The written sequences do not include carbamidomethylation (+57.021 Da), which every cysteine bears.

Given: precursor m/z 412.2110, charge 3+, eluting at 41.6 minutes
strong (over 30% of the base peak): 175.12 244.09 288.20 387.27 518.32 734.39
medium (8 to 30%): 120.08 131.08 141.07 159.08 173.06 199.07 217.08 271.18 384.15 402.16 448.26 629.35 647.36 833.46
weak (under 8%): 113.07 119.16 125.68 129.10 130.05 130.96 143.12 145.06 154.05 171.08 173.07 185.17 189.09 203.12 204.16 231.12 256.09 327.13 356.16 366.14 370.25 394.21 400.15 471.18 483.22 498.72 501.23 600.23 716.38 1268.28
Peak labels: 175.12 = y1; 288.20 = y2; 387.27 = y3; 518.32 = y4; 647.36 = y5; 734.39 = y6; 833.46 = y7; 159.08 = b2; 402.16 = b5; 501.23 = b6; 271.18 = y2-NH3; 370.25 = y3-NH3; 629.35 = y5-H2O; 716.38 = y6-H2O; 141.07 = b2-H2O; 256.09 = b3-H2O; 384.15 = b5-H2O; 483.22 = b6-H2O; 131.08 = a2; 145.06 = internal DG-CO; 173.06 = internal DG; 189.09 = internal TD-CO; 199.07 = internal TD-H2O; 203.12 = internal MV-CO; 217.08 = internal TD; 231.12 = internal MV; 244.09 = internal DGA
Proposed peptides:
* GTDGAVSEMVLR, very strong
PTMs: none; Calculated monoisotopic mass: 1233.6023 Da; Share of listed intensity explained: 87%; Backbone bonds with an ion: 8 of 11; From protein: Protocadherin alpha-9 (PCDHA9, Q9Y5H5); Species: Homo sapiens; Measured neutral mass: 1233.611 Da

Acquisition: Organism(s): Homo sapiens. Digest: trypsin. Fragmentation mode: HCD.